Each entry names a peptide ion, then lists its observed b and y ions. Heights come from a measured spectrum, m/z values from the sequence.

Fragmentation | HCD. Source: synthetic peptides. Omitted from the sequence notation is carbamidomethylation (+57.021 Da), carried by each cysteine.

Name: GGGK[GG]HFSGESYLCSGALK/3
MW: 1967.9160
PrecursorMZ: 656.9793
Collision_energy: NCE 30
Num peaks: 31
115.050 8 b2
147.113 15 y1
260.197 9 y2
318.163 3 y6²⁺
331.234 4 y3
374.705 7 y7²⁺
388.255 13 y4
393.188 7 b7²⁺
414.210 4 b4
421.699 4 b8²⁺
456.236 6 y8²⁺
475.287 27 y5
486.220 12 b9²⁺
529.736 19 b10²⁺
551.268 11 b5
611.268 15 b11²⁺
635.318 100 y6
667.810 8 b12²⁺
698.337 7 b6
748.402 77 y7
778.364 3 y14²⁺
785.369 10 b7
842.390 8 b8
911.466 29 y8
927.944 8 y16²⁺
971.433 15 b9
998.498 30 y9
1058.465 12 b10
1184.562 4 y11
1221.528 8 b11
1334.612 3 b12

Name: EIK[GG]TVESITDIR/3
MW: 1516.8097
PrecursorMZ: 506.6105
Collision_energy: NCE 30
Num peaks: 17
175.119 8 y1
243.134 3 b2
252.642 5 y4²⁺
288.203 95 y2
309.184 4 y5²⁺
403.230 21 y3
485.272 6 b3
504.278 100 y4
586.320 1 b4
617.362 22 y5
638.349 6 y10²⁺
685.388 2 b5
704.394 59 y6
814.430 3 b6
833.436 26 y7
901.463 6 b7
932.505 4 y8

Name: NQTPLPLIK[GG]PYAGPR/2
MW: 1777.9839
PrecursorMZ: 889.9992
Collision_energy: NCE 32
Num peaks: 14
243.109 66 b2
344.156 23 b3
554.293 4 b5
613.356 60 y10²⁺
660.346 39 y6
718.425 8 y12²⁺
768.948 12 y13²⁺
902.484 24 y7
1015.568 20 y8
1128.652 8 y9
1225.705 100 y10
1338.789 9 y11
1435.842 90 y12
1536.890 9 y13

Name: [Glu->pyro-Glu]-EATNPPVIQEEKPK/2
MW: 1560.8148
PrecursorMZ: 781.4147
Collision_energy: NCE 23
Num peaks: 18
244.166 13 y2
284.124 3 b3
372.261 3 y3
398.167 18 b4
495.220 5 b5
501.303 2 y4
534.308 1 y9²⁺
582.835 100 y10²⁺
630.346 3 y5
639.856 8 y11²⁺
690.380 3 y12²⁺
691.341 5 b7
758.404 8 y6
804.425 4 b8
871.488 10 y7
970.557 2 y8
1067.609 17 y9
1164.662 22 y10

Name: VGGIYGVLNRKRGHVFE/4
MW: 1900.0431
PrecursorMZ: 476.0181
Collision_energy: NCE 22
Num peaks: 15
148.060 16 y1
157.097 5 b2
295.129 4 y2
471.269 2 y12³⁺
503.292 1 b14³⁺
525.623 8 y13³⁺
536.314 2 b15³⁺
563.318 3 y14³⁺
582.325 26 y15³⁺
585.337 3 b16³⁺
601.332 100 y16³⁺
628.355 1 y10²⁺
706.399 5 y12²⁺
754.434 3 b14²⁺
787.931 6 y13²⁺

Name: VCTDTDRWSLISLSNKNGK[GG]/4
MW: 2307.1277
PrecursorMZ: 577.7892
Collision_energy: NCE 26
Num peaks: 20
131.081 4 y1²⁺
260.106 72 b2
261.156 17 y1
318.177 13 y2
337.683 5 y5²⁺
381.199 17 y6²⁺
432.220 12 y3
437.741 15 y7²⁺
481.257 26 y8²⁺
537.799 12 y9²⁺
561.238 19 b9²⁺
617.780 41 b10²⁺
664.327 8 b17³⁺
674.358 63 y5
683.684 56 y17³⁺
717.838 24 b12²⁺
737.027 36 y18³⁺
761.390 100 y6
961.506 33 y8
1234.552 19 b10

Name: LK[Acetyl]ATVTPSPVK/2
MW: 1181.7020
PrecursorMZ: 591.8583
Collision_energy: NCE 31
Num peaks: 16
147.113 5 y1
246.181 1 y2
284.197 65 b2
343.234 20 y3
355.234 19 b3
430.266 3 y4
456.282 3 b4
527.319 36 y5
535.316 11 y10²⁺
555.350 1 b5
628.366 20 y6
656.398 1 b6
727.435 12 y7
828.483 35 y8
899.520 100 y9
1069.625 5 y10

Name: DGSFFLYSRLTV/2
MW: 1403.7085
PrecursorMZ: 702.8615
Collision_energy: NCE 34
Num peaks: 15
118.086 15 y1
173.056 9 b2
219.134 17 y2
260.088 37 b3
407.156 11 b4
488.319 10 y4
554.225 8 b5
575.351 43 y5
593.798 2 b10²⁺
738.414 100 y6
851.499 80 y7
998.567 59 y8
1073.505 7 b9
1145.635 9 y9
1186.589 5 b10

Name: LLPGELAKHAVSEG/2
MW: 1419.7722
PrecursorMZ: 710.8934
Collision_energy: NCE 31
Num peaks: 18
205.082 1 y2
227.175 8 b2
292.114 8 y3
462.219 1 y5
510.292 1 b5
520.772 1 y10²⁺
549.283 2 y11²⁺
565.340 1 b11²⁺
597.809 100 y12²⁺
599.278 5 y6
654.351 5 y13²⁺
673.377 1 b13²⁺
727.373 3 y7
798.410 5 y8
911.495 3 y9
1040.537 1 y10
1097.559 3 y11
1194.611 13 y12

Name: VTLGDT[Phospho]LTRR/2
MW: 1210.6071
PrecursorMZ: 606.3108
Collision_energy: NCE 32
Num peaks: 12
175.119 83 y1
201.123 67 b2
363.687 17 y5²⁺
432.268 30 y3
449.711 34 y7²⁺
486.256 21 b5
506.253 66 y8²⁺
545.352 34 y4
556.777 100 y9²⁺
726.366 42 y5
898.414 34 y7
1011.498 33 y8

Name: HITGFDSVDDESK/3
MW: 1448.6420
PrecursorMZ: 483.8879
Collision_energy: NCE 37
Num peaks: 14
147.113 30 y1
234.145 63 y2
251.150 91 b2
352.198 10 b3
363.187 15 y3
409.219 47 b4
478.214 31 y4
556.288 37 b5
593.241 100 y5
671.315 26 b6
692.310 21 y6
758.347 12 b7
779.342 13 y7
894.369 3 y8

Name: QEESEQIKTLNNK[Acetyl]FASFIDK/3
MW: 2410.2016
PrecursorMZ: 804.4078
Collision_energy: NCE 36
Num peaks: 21
147.113 49 y1
258.108 35 b2
262.140 100 y2
375.224 45 y3
387.151 12 b3
474.183 9 b4
522.292 30 y4
537.259 3 b9²⁺
603.226 5 b5
609.324 56 y5
680.361 54 y6
707.844 3 b12²⁺
784.428 11 y13²⁺
827.430 64 y7
997.535 15 y8
1111.578 15 y9
1225.621 16 y10
1338.705 5 y11
1414.681 11 b12
1439.753 9 y12
1567.848 5 y13

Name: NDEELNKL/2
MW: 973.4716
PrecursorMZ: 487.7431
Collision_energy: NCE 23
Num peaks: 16
132.102 28 y1
230.077 98 b2
260.197 27 y2
359.120 37 b3
373.208 2 y6²⁺
374.240 45 y3
422.196 18 b7²⁺
430.722 8 y7²⁺
487.324 52 y4
488.162 34 b4
601.246 17 b5
616.366 69 y5
715.289 13 b6
745.409 100 y6
843.384 14 b7
860.436 31 y7